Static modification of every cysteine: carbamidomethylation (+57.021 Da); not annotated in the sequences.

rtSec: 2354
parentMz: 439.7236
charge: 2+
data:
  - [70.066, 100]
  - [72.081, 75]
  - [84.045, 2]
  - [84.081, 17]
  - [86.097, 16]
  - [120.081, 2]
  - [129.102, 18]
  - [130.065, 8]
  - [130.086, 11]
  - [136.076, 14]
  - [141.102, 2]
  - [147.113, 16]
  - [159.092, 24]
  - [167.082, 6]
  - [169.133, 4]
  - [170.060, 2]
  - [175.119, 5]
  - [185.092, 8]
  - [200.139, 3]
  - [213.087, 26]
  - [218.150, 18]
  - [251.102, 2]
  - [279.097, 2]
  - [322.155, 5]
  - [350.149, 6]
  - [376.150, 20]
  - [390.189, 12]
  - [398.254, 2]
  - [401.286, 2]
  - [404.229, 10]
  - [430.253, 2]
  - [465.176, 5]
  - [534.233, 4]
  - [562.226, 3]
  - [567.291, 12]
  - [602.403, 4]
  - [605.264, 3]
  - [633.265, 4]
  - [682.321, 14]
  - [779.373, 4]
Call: VPDYWAK [99%]
Formula: C43H59N9O11 | Theoretical neutral mass: 877.4334 Da | Matched intensity: 88% | Bonds covered: 6 of 6 | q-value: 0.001 | Neutral mass: 877.433 Da
Matched peaks:
mz,ion
70.07,imm(P)
72.08,imm(V)
84.08,imm(K-NH3)
129.10,y(1)-H2O
130.09,y(1)-NH3
136.08,imm(Y)
147.11,y(1)
159.09,imm(W)
169.13,a(2)
185.09,internal PD-CO
200.14,y(2)-H2O
213.09,internal PD
218.15,y(2)
251.10,internal DY-CO
279.10,internal DY
322.16,internal YW-CO
350.15,internal YW
376.15,internal PDY
390.19,y(6)(2+)
404.23,y(3)
465.18,internal DYW
562.23,internal PDYW
567.29,y(4)
633.27,internal PDYWA
682.32,y(5)
779.37,y(6)

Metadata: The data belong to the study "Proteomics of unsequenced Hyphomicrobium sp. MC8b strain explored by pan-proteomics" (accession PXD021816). Taxonomy: Hyphomicrobium sp. MC8b. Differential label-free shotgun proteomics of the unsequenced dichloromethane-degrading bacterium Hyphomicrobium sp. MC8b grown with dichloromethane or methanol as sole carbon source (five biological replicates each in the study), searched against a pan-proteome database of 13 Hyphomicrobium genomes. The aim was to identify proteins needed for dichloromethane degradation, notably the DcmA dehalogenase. Recorded for this sample: strain: MC8b; material: cells; medium: mineral minimal medium; time: exponential phase; genome: PRJEB40967. Proteins were subjected to digestion with trypsin. Instrument for these spectra: Q Exactive HF.